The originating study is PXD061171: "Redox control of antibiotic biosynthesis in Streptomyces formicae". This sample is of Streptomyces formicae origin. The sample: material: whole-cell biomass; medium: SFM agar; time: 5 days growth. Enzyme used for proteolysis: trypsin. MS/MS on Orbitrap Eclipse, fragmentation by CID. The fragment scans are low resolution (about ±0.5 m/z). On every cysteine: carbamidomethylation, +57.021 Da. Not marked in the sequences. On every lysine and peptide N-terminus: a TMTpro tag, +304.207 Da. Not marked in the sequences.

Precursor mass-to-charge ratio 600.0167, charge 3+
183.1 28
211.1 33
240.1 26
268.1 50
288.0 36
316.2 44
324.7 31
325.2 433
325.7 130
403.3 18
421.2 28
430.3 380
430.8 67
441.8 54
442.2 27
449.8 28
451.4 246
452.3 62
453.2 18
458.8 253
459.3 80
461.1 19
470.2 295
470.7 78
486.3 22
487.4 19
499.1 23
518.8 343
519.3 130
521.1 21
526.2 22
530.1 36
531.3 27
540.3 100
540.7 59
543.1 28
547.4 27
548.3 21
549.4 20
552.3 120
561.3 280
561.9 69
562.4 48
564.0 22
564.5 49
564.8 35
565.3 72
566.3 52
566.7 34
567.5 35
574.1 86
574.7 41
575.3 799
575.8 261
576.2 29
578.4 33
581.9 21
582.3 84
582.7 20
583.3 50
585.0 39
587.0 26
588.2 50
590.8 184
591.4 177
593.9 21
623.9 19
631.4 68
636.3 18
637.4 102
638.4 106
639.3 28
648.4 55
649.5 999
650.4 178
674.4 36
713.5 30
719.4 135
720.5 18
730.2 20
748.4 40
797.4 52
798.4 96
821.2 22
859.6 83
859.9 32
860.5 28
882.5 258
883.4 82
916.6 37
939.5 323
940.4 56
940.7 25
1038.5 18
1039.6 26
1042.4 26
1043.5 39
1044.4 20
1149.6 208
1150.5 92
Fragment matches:
ion	m/z
y3++	325.2
y5++	430.3
b6++	441.8
y1	451.4
y1 isotope	452.3
y6++	458.8
b7++	470.2
b8++	518.8
y7++	540.3
y2	552.3
b9++	575.3
b3	591.4
b4	648.4
y3	649.5
y3 isotope	650.4
b11++	674.4
b5	719.4
b5 isotope	720.5
y5	859.6
b6	882.5
b6 isotope	883.4
y6	916.6
b7	939.5
b7 isotope	940.4
b9	1149.6
b9 isotope	1150.5
Likeliest peptide: SQAGAYGPLPTK
Probability: 99%
PTMs: only the fixed ones
Calculated monoisotopic mass: 1797.0282 Da
Intensity explained: 61%
Bond coverage: 9 of 11
Source protein: Carbamoyl phosphate synthase large chain (carB, A0A291Q485)
Position in protein: 949-960
Species: Streptomyces formicae